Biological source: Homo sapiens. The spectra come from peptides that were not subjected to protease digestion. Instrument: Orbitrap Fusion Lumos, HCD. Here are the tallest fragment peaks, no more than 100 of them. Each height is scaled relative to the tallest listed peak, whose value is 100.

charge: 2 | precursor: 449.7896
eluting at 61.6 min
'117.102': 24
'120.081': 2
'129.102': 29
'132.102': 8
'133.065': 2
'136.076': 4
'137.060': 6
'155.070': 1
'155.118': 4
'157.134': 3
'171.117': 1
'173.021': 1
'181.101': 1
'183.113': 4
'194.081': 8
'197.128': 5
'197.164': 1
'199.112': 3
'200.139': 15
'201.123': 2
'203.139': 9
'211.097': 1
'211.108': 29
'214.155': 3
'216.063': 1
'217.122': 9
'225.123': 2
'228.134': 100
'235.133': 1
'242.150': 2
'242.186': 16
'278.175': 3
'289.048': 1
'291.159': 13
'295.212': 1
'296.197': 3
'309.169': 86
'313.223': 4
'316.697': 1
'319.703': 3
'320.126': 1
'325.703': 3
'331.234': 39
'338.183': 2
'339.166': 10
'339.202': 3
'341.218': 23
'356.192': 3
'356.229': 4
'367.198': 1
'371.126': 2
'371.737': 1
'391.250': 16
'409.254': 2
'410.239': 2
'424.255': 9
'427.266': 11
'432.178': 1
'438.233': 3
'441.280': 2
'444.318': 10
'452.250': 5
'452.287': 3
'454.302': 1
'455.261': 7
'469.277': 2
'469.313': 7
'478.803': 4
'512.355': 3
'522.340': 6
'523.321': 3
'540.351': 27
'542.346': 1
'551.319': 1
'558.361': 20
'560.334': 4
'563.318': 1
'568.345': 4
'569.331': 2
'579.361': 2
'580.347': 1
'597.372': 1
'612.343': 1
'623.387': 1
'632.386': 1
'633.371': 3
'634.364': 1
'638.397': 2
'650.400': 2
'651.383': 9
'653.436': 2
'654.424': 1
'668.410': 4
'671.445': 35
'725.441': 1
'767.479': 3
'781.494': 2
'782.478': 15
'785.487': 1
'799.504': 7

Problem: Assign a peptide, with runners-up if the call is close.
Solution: VQINIKAI (99%)

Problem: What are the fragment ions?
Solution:
132.102 y1
200.139 a2
203.139 y2
211.108 b2-NH3
214.155 int. QI-CO
228.134 b2
242.150 int. QI
242.186 int. IK
313.223 a3
331.234 y3
341.218 b3
356.192 int. QIN
356.229 int. NIK
427.266 a4
438.233 b4-NH3
441.280 precursor-NH3++
444.318 y4
455.261 b4
469.277 int. QINI
469.313 int. INIK
540.351 a5
551.319 b5-NH3
558.361 y5
568.345 b5
654.424 y6-NH3
671.445 y6
767.479 b7
782.478 y7-NH3
799.504 y7